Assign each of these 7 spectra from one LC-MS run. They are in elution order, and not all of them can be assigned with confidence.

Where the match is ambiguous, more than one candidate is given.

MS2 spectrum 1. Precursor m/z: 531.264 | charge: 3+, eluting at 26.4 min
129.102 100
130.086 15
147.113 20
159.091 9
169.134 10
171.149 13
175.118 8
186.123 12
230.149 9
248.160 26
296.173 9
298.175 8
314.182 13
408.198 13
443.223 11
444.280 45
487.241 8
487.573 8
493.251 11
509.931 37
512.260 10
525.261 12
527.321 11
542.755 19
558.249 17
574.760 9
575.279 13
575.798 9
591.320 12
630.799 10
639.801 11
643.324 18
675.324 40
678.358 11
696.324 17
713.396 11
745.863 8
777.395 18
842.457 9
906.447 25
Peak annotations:
- 147.11: y1
- 248.16: y2
- 444.28: y4
- 591.32: y5
- 777.40: y6
- 906.45: y7
- 575.28: y9++
- 639.80: y10++
- 675.32: y11++
- 493.25: y12+++
- 512.26: y13+++
- 314.18: b4
- 443.22: b5
- 558.25: b6
- 408.20: b8++
- 574.76: b10++
- 129.10: y1-H2O
- 130.09: y1-NH3
- 230.15: y2-H2O
- 527.32: y5-CH4SO
- 713.40: y6-CH4SO
- 630.80: y10-H2O++
- 643.32: y11-CH4SO++
- 296.17: b4-H2O
- 509.93: precursor-CH4SO+++
- 525.26: precursor-H2O+++
- 186.12: int(GK)
- 298.18: int(PVT)
- 159.09: imm. W
Potential peptides:
- GGKAEDKEWM(ox)PVTK (0.99)
Species: Homo sapiens | Precursor neutral mass: 1590.770 Da

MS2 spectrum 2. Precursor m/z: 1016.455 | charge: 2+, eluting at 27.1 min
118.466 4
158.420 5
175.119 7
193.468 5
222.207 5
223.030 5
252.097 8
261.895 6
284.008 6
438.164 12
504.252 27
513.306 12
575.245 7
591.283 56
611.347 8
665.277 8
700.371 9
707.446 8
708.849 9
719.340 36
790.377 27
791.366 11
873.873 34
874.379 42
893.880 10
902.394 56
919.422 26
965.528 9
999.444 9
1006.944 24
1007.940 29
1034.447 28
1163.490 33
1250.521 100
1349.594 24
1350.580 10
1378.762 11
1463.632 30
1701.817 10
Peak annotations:
- 175.12: y1
- 504.25: y4
- 591.28: y5
- 719.34: y6
- 790.38: y7
- 919.42: y8
- 1034.45: y9
- 1163.49: y10
- 1250.52: y11
- 1349.59: y12
- 1463.63: y13
- 873.87: y16++
- 902.39: y17++
- 893.88: y17-NH3++
- 1006.94: precursor-H2O++
- 874.38: y16++ 13C
Potential peptides:
- LNGPGENVSEDEAQSSNQR via the M+1 peak (0.90)
Species: Homo sapiens | Precursor neutral mass: 2030.895 Da (M+1 peak)

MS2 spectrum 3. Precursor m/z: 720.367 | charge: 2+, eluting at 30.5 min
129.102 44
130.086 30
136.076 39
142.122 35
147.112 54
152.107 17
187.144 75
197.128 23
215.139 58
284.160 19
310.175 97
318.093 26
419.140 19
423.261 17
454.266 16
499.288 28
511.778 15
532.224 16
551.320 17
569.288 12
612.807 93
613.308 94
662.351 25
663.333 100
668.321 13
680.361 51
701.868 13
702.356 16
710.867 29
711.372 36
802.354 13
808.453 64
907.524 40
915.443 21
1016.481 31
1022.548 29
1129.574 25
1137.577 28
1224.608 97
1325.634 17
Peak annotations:
- 147.11: y1
- 310.18: y2
- 423.26: y3
- 551.32: y4
- 680.36: y5
- 808.45: y6
- 907.52: y7
- 454.27: y7++
- 1022.55: y8
- 511.78: y8++
- 1137.58: y9
- 569.29: y9++
- 1224.61: y10
- 612.81: y10++
- 663.33: y11++
- 215.14: b2
- 532.22: b5
- 1016.48: b9
- 1129.57: b10
- 129.10: y1-H2O
- 130.09: y1-NH3
- 662.35: y5-H2O
- 197.13: b2-H2O
- 284.16: b3-H2O
- 187.14: a2
- 710.87: precursor-H2O++
- 318.09: int(SDD)
- 419.14: int(TSDD)
- 499.29: int(KEQI)
- 136.08: imm. Y
- 613.31: y10++ 13C
- 711.37: precursor-H2O++ 13C
Potential peptides:
- LTSDDVKEQIYK via the M+1 peak (0.90)
Species: Homo sapiens | Precursor neutral mass: 1438.719 Da (M+1 peak)

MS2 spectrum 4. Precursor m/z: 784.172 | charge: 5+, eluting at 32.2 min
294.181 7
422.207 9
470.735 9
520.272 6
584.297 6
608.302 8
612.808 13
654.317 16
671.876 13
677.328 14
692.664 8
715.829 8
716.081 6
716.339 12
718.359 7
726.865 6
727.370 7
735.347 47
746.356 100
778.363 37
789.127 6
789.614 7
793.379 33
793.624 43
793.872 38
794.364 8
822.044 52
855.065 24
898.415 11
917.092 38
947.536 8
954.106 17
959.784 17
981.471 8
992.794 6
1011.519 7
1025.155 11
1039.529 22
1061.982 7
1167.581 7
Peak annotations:
- 654.32: y17+++
- 692.66: y18+++
- 716.34: y19+++
- 735.35: y20+++
- 778.36: y21+++
- 822.04: y22+++
- 855.07: y23+++
- 917.09: y25+++
- 959.78: y26+++
- 992.79: y27+++
- 1025.16: y28+++
- 746.36: b6
- 422.21: b7++
- 470.74: b8++
- 1039.53: b9
- 520.27: b9++
- 1167.58: b10
- 584.30: b10++
- 612.81: b11++
- 677.33: b12++
- 726.87: b13++
- 718.36: b13-NH3++
- 294.18: int(PPV)
- 608.30: int(PPVQGE)
- 727.37: b13++ 13C
Potential peptides:
- RPQYSNPPVQGEVMEGADNQGAGEQGRPVRQNMYR via the M+1 peak (0.75)
- something else (0.25)
Precursor neutral mass: 3915.824 Da (M+1 peak)

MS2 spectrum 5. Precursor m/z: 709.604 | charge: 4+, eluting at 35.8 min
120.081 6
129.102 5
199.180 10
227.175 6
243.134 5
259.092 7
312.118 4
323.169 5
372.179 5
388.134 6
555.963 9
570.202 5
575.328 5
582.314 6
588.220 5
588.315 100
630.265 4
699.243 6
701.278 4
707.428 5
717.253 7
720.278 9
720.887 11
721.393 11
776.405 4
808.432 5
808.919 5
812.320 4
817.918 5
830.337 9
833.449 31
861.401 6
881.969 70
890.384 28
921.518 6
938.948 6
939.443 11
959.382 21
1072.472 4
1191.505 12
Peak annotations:
- 707.43: y6
- 575.33: y12++
- 720.89: y14++
- 833.45: y16++
- 555.96: y16+++
- 881.97: y17++
- 588.32: y17+++
- 588.22: b5
- 717.25: b6
- 830.34: b7
- 959.38: b8
- 1072.47: b9
- 129.10: y1-H2O
- 776.41: y15-NH3++
- 312.12: b3-H2O
- 570.20: b5-H2O
- 699.24: b6-H2O
- 812.32: b7-H2O
- 243.13: int(EL)
- 259.09: int(EE)
- 323.17: int(PPQ)
- 372.18: int(EEL)
- 388.13: int(EEE)
- 721.39: y14++ 13C
Potential peptides:
- EAEEEELEIPPQYQAGGSGIHRPVAK via the M+1 peak (0.90)
Species: Homo sapiens | Precursor neutral mass: 2834.387 Da (M+1 peak)

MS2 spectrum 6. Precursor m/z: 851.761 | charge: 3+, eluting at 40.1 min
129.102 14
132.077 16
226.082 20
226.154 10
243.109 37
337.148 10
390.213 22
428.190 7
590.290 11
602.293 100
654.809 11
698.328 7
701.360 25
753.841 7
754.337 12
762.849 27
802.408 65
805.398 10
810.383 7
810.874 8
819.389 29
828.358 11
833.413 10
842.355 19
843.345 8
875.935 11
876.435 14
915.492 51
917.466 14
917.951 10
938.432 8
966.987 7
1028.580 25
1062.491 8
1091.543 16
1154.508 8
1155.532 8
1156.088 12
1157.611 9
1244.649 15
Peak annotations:
- 390.21: y3
- 602.29: y5
- 701.36: y6
- 802.41: y7
- 915.49: y8
- 1028.58: y9
- 1157.61: y10
- 1244.65: y11
- 1091.54: y19++
- 243.11: b2
- 590.29: b10++
- 654.81: b11++
- 698.33: b12++
- 762.85: b13++
- 819.39: b14++
- 875.94: b15++
- 129.10: y1-H2O
- 226.08: b2-NH3
- 753.84: b13-H2O++
- 754.34: b13-NH3++
- 810.38: b14-H2O++
- 810.87: b14-NH3++
- 917.95: b16-NH3++
- 966.99: b17-H2O++
- 226.15: int(KP)
- 876.44: b15++ 13C
Potential peptides:
- NQKPKPENQDESELLTVPDGWK via the M+1 peak (0.90)
Species: Homo sapiens | Precursor neutral mass: 2552.261 Da (M+1 peak)

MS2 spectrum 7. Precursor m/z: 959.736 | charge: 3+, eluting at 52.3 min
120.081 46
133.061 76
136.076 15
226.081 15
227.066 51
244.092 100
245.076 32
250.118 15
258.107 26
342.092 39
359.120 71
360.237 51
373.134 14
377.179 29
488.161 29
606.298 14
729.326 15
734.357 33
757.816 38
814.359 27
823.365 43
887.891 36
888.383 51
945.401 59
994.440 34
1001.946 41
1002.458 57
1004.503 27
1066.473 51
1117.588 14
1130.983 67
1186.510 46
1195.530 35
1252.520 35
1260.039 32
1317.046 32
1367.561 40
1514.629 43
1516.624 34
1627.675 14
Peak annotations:
- 360.24: y3
- 606.30: y5
- 734.36: y6
- 994.44: y8
- 1252.52: y10
- 1367.56: y11
- 1514.63: y12
- 757.82: y12++
- 814.36: y13++
- 887.89: y14++
- 945.40: y15++
- 1001.95: y16++
- 1066.47: y17++
- 1130.98: y18++
- 1317.05: y21++
- 244.09: b2
- 359.12: b3
- 488.16: b4
- 1186.51: y19-NH3++
- 226.08: b2-H2O
- 227.07: b2-NH3
- 342.09: b3-NH3
- 245.08: int(DE)
- 258.11: int(EQ)
- 373.13: int(QDE)
- 120.08: imm. F
Potential peptides:
- DQDEQEELDFLFDEEMEQMDGRK via the M+1 peak (0.90)
Species: Homo sapiens | Precursor neutral mass: 2876.186 Da (M+1 peak)

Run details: The sample comes from Homo sapiens. Cleavage enzyme: trypsin. Spectra were acquired by HCD fragmentation.